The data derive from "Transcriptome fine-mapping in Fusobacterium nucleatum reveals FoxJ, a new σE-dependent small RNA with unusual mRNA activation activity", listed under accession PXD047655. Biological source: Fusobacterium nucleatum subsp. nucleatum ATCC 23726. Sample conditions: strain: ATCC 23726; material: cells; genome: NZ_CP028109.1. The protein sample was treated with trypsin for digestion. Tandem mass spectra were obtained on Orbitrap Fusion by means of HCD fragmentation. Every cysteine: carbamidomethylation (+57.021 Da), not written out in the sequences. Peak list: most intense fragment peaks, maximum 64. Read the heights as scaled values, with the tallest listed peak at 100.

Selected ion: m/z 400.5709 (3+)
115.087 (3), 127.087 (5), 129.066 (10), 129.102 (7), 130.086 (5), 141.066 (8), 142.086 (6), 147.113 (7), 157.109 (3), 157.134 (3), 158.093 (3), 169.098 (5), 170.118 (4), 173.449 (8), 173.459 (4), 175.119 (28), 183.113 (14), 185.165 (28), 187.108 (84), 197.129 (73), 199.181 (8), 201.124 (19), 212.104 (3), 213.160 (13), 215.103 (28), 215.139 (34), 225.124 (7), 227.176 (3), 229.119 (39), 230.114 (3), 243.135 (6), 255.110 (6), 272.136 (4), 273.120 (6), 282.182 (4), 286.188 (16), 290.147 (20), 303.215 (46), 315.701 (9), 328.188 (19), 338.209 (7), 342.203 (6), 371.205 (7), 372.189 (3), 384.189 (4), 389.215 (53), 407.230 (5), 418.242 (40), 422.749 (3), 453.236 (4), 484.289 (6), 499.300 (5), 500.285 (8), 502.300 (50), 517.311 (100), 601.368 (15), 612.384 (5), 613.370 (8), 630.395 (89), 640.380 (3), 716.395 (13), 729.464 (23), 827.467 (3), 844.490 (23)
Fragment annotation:
147.113	y1 +K
303.215	y2 +R
418.242	y3 +D
517.311	y4 +V
630.395	y5 +L
315.701	y5^2
729.464	y6 +V
844.490	y7 +D
422.749	y7^2
243.135	b2 +EL
129.102	y1-H2O
130.086	y1-NH3
286.188	y2-NH3
499.300	y4-H2O
500.285	y4-NH3
612.384	y5-H2O
613.370	y5-NH3
827.467	y7-NH3
225.124	b2-H2O
338.209	b3-H2O
453.236	b4-H2O
215.139	a2
185.165	int VL-CO
187.108	int DV-CO
199.181	int LL-CO
201.124	int LD-CO
213.160	int VL
215.103	int DV
227.176	int LL
229.119	int LD
272.136	int DR
328.188	int LDV
342.203	int LLD
371.205	int VDR
484.289	int LVDR
Sequence: ELLDVLVDRK
Confidence in the match: 99%
Mods: none
Chemical formula: C53H94N14O17
Calculated monoisotopic mass: 1198.6921 Da
Precursor mass error: -1.1 ppm
Cleavages seen: 8 of 9
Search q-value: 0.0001
Protein: Tyrosine--tRNA ligase (tyrS, Q8RH57)
Protein positions: 345-354
Species: Fusobacterium nucleatum
Precursor neutral mass: 1198.691 Da